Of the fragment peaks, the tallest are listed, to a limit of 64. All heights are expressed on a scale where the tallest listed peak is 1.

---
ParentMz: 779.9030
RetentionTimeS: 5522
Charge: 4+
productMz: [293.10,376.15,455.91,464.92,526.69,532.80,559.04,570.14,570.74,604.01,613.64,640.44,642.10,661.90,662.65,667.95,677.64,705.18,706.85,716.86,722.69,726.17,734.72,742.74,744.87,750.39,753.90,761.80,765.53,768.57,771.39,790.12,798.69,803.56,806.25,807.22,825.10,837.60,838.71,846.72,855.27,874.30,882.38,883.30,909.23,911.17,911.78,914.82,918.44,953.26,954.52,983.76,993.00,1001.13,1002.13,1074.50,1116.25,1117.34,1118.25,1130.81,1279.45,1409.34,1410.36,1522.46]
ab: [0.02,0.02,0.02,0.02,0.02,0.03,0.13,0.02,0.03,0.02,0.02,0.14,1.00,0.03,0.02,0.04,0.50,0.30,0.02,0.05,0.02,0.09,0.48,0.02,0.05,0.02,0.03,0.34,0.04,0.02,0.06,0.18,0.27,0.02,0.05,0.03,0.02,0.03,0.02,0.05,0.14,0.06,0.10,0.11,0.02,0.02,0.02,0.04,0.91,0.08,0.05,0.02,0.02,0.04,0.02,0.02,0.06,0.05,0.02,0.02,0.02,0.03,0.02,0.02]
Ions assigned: 642.10 = y9++, 677.64 = y10++, 734.72 = y11++, 798.69 = y12++, 855.27 = y13++, 1001.13 = y15++, 806.25 = b5+, 953.26 = b6+, 1116.25 = b7+, 559.04 = b7++, 1279.45 = b8+, 640.44 = b8++, 705.18 = b9++, 882.38 = b12++, 918.44 = b13++, 726.17 = y11-NH3++, 790.12 = y12-NH3++, 807.22 = b5+ 13C, 1117.34 = b7+ 13C
Best hit: (+229.16)-LNYSVFYYEIQNAPEQAC(+57.02)HLAK(+229.16)
How sure: high, 99%
Elemental formula: C137[13C]8H216N32[15N]2O40S
Calculated monoisotopic mass: 3115.5843 Da
Precursor error: -0.4 ppm
Explained intensity: 74%
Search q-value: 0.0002
Source protein: 14-3-3 protein gamma (Ywhag, P61982)

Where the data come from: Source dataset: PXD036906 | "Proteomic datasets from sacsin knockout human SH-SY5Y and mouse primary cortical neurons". The sample analysed here came from Mus musculus. The protease here was trypsin. Precursor fragmentation: CID. Fragment m/z values are accurate only to about 0.5.